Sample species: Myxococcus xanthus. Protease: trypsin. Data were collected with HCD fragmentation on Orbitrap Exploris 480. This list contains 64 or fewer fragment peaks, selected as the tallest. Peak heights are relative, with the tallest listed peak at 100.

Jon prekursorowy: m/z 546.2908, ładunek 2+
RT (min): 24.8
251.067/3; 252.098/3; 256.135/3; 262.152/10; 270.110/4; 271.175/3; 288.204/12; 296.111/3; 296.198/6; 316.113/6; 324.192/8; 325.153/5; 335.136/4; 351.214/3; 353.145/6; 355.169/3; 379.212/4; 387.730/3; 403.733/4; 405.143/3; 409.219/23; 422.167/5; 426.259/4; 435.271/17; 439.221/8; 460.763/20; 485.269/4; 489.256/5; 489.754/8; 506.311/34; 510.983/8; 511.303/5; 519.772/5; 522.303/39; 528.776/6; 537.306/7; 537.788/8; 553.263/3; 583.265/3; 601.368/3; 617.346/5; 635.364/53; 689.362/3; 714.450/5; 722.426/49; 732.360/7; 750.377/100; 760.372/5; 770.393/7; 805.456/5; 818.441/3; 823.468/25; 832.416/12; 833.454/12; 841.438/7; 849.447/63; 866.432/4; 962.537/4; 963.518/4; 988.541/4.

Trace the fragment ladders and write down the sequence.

The neutral mass of the precursor (m/z 546.2908, 2+) is 1090.567 Da.

We read the y series from the C-terminus, starting from water plus a proton (19.018):
y2 288.204: +269.186 = a gap consistent with L/I + R
y3 435.271: +147.067 = F
y4 506.311: +71.040 = A
y5 635.364: +129.053 = E
y6 750.377: +115.013 = D
y7 849.447: +99.070 = V
y8 962.537: +113.090 = L/I
Delta mass, final y ion to intact peptide (MH+): 129.04 = E

The steps fix ELVDEAF<269.186>, where a mass stands for residues that they leave open. Leu and Ile weigh the same, so both are written L.

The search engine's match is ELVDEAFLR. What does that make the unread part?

269.186 = LR (calculated 269.185)
The whole peptide comes to 1090.566 Da, against 1090.567 measured.

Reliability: 99%
Peak identities:
750.38,y6
849.45,y7
635.36,y5
506.31,y4
435.27,y3
288.20,y2
832.42,y7-NH3
324.19,b3-H2O
439.22,b4-H2O
732.36,y6-H2O
316.11,DEA internal
617.35,y5-H2O
962.54,y8
271.18,y2-NH3